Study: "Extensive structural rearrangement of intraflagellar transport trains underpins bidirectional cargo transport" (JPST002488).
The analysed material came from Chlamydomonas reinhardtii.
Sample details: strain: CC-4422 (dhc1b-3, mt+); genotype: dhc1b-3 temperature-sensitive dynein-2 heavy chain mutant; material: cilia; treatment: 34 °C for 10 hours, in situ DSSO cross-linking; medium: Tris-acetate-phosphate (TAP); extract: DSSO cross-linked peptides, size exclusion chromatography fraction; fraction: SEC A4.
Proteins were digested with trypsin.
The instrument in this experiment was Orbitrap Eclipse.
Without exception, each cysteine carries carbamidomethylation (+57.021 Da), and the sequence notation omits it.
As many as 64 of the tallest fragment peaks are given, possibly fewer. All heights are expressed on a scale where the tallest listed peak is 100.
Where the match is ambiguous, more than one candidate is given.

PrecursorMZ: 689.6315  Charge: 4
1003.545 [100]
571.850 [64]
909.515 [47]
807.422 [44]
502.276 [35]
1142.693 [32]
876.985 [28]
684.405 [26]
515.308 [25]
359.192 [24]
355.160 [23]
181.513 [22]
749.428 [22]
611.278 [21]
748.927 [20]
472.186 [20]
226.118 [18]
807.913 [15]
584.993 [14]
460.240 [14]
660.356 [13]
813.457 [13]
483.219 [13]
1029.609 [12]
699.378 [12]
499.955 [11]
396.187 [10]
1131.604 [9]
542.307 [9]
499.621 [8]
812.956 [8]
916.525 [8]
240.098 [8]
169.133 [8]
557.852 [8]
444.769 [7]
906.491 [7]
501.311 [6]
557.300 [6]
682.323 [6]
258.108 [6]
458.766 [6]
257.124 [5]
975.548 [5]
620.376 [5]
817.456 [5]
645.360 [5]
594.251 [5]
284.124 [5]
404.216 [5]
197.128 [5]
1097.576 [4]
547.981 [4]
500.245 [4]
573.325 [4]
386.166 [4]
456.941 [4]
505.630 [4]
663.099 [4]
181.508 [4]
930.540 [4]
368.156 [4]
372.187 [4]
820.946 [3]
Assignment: GAGKKFDIVLIPQEQQPVFSITPDK 99%
Modified residues: none
Explained intensity: 77%
Bonds covered: 15 of 24
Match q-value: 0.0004
Protein: Uncharacterized protein (CHLRE_01g025400v5, A0A2K3E6E5)
Protein's organism: Chlamydomonas reinhardtii
Annotated peaks:
m/z 359.192: y3
m/z 460.240: y4
m/z 573.325: y5
m/z 660.356: y6
m/z 807.422: y7
m/z 404.216: y7++
m/z 906.491: y8
m/z 1003.545: y9
m/z 502.276: y9++
m/z 1131.604: y10
m/z 817.456: b8
m/z 916.525: b9
m/z 458.766: b9++
m/z 1029.609: b10
m/z 515.308: b10++
m/z 1142.693: b11
m/z 571.850: b11++
m/z 620.376: b12++
m/z 684.405: b13++
m/z 748.927: b14++
m/z 499.621: b14+++
m/z 812.956: b15++
m/z 542.307: b15+++
m/z 876.985: b16++
m/z 584.993: b16+++
m/z 557.300: y10-H2O++
m/z 169.133: int. PV-CO
m/z 197.128: int. PV
m/z 226.118: int. PQ
m/z 240.098: int. QE-H2O
m/z 257.124: int. QQ
m/z 258.108: int. QE
m/z 355.160: int. PQE
m/z 368.156: int. QEQ-H2O
m/z 386.166: int. QEQ
m/z 483.219: int. PQEQ
m/z 611.278: int. PQEQQ
m/z 645.360: int. PVFSIT
m/z 499.955: b14+++ iso1
m/z 749.428: b14++ iso1
m/z 813.457: b15++ iso1